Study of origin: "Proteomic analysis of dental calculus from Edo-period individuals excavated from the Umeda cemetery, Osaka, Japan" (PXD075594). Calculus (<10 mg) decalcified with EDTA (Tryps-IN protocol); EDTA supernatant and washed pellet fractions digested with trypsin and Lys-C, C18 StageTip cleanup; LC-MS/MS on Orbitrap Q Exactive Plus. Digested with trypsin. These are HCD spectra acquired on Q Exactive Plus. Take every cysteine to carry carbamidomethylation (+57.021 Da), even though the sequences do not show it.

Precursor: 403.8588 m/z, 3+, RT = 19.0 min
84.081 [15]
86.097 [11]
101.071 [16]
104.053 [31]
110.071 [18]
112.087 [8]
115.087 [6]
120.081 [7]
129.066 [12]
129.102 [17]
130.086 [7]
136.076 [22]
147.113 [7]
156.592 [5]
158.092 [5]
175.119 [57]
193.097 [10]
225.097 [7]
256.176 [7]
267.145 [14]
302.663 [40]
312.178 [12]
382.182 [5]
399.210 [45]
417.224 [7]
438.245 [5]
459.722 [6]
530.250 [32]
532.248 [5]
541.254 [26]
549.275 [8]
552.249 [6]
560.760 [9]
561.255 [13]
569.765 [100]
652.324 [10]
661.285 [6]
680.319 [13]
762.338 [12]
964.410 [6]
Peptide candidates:
* AGYRTMMSHR - firm, 99%
Chemical formula: C49H80N18O14S2; Calculated mass: 1208.5543 Da; Matched intensity: 74%; Cleavages seen: 9 of 9; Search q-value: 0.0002; Order not fixed by the main ion series: none
Assignments: 101.071 [a2]; 104.053 [M immonium]; 110.071 [H immonium]; 112.087 [R-NH3 immonium]; 129.066 [b2]; 136.076 [Y immonium]; 156.592 [y2^2]; 158.092 [y1-NH3]; 175.119 [y1]; 225.097 [int(SH)]; 312.178 [y2]; 382.182 [y3-NH3]; 399.210 [y3]; 459.722 [y7^2]; 530.250 [y4]; 532.248 [b5-NH3]; 541.254 [y8^2]; 549.275 [b5]; 560.760 [y9-H2O^2]; 561.255 [y9-NH3^2]; 569.765 [y9^2]; 652.324 [a6]; 661.285 [y5]; 680.319 [b6]; 762.338 [y6]